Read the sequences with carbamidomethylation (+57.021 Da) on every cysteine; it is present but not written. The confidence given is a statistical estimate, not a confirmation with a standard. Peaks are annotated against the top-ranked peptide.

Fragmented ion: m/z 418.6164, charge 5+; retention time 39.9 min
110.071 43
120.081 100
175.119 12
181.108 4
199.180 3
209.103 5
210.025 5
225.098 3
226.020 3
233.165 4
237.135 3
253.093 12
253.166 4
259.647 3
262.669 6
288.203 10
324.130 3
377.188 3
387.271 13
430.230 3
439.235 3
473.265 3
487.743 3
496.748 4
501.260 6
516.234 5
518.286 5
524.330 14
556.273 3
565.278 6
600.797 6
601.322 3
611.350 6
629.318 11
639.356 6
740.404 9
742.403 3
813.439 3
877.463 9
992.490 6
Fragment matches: 175.119 is y1 +R; 288.203 is y2 +I; 387.271 is y3 +V; 524.330 is y4 +H; 262.669 is y4^2+; 639.356 is y5 +D; 740.404 is y6 +T; 877.463 is y7 +H; 439.235 is y7^2+; 992.490 is y8 +D; 496.748 is y8^2+; 565.278 is y9^2+ +H; 377.188 is y9^3+; 600.797 is y10^2+ +A; 430.230 is y7-H2O^2+; 487.743 is y8-H2O^2+; 556.273 is y9-H2O^2+; 233.165 is a2; 181.108 is internal AH-CO; 209.103 is internal AH; 225.098 is internal HD-CO; 237.135 is internal HV; 253.093 is internal HD; 324.130 is internal AHD; 501.260 is internal LRAC; 516.234 is internal RACQ; 110.071 is immonium H; 120.081 is immonium F
Match: FLRACQIAHDHTDHVIR (confidence 99%)
PTMs: only the fixed ones | Calculated mass: 2088.0436 Da | Mass error: +1.0 ppm | Share of listed intensity explained: 85% | Backbone bonds with an ion: 10 of 16 | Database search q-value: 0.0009 | Source protein: Cytochrome P450 4B1 (Cyp4b1, Q64462) | Species: Mus musculus | Measured neutral mass: 2088.046 Da

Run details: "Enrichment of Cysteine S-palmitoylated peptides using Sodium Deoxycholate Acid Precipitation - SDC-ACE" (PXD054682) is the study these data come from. Species in the dataset: Acyrthosiphon pisum and Mus musculus. The study introduces SDC-ACE, an enrichment method for S-palmitoylated peptides based on their co-precipitation with sodium deoxycholate under acidic conditions. It is applied to mouse brain, to six mouse tissues compared by TMTpro labelling, and to brains of diabetic db/db mice versus wild type. Sample conditions: material: tissue membrane protein fraction (pooled TMT mix of six tissues); tmt channels: kidney, heart, brain, liver, brown adipose tissue, white adipose tissue (2 replicates each), tissue mixture; extract: SDC-ACE enriched de-palmitoylated peptides; method: TMTpro labelling, high pH RP fractionation, Orbitrap Exploris 480, HCD; fraction: high pH fraction 01. Peptides were generated by digestion with trypsin. How were the ions fragmented? By HCD.